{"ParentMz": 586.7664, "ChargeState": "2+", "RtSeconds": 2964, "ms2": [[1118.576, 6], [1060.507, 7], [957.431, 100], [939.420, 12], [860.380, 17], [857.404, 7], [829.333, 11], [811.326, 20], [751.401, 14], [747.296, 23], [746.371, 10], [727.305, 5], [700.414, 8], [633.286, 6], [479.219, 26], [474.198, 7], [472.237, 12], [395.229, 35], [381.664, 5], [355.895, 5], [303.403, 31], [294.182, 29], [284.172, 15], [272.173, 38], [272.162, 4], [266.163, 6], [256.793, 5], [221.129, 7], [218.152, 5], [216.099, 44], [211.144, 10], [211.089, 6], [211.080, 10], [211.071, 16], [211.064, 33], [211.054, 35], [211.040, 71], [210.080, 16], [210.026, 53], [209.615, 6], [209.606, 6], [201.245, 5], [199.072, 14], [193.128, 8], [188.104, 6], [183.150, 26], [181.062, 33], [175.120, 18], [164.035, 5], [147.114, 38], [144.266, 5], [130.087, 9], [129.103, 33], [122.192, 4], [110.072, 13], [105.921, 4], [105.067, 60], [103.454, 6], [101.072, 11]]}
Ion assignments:
| m/z | ion |
|---|---|
| 147.114 | y1 +K |
| 284.172 | y2 +H |
| 472.237 | y4 +GM |
| 747.296 | y6 +C(cam)D |
| 860.380 | y7 +L |
| 957.431 | y8 +P |
| 479.219 | y8++ |
| 216.099 | b2 +SQ |
| 129.103 | y1-H2O |
| 130.087 | y1-NH3 |
| 266.163 | y2-H2O |
| 939.420 | y8-H2O |
| 199.072 | b2-NH3 |
| 188.104 | a2 |
| 101.072 | imm(Q) |
| 110.072 | imm(H) |
Best hit: SQPLC(cam)DGMHK
Probability: 0.99
Calculated mass: 1171.5114 Da | Mass error: +5.8 ppm | Intensity explained: 35% | Bonds covered: 6 of 9 | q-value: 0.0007 | Species: Drosophila melanogaster | Measured neutral mass: 1171.518 Da | Order not shown by the fragments: S1-Q2, C5-D6, G7-M8

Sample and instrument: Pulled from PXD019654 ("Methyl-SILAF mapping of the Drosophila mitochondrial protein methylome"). The material is from Drosophila melanogaster. The enzyme used for digestion was trypsin. The fragmentation method was HCD.